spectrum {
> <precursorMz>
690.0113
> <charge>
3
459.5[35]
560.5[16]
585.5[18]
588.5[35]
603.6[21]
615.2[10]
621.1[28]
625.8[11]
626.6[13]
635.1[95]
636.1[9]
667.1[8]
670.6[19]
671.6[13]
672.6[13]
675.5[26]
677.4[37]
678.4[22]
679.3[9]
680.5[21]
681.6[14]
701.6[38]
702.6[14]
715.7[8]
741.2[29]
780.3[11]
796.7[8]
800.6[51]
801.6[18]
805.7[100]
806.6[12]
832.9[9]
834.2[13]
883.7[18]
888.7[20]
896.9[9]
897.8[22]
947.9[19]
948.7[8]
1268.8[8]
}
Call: AGVGQHEASW[Dioxidation]GGVVIEGVQR (outside chance)
Precursor neutral mass: 2067.012 Da
Labelled peaks: 459.5 is y4 | 585.5 is b12++ | 588.5 is y5 | 635.1 is b13++ | 675.5 is b14-H2O++ | 701.6 is y6 | 702.6 is y6 isotope | 741.2 is b15++ | 796.7 is b16-H2O++ | 800.6 is y7 | 801.6 is y7 isotope | 805.7 is b16++ | 834.2 is b17++ | 883.7 is b18++ or y16-H2O++ | 947.9 is b19++ | 1268.8 is b13

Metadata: The sample was obtained from Selaginella moellendorffii. Co-fractionation mass spectrometry of a native protein extract from the spike moss Selaginella moellendorffii to discover conserved protein complexes. One extract from green tissue was separated by size exclusion chromatography and by a triple-column ion exchange series, and each fraction was analysed by LC-MS/MS. The sample: run type: fraction series; material: green tissue; extract: native protein extract, size exclusion chromatography; fraction: SEC fraction 05. Enzymatic digestion was performed using trypsin. The data come from Orbitrap Fusion Lumos. Low-resolution MS/MS; allow 0.5 m/z on fragment masses.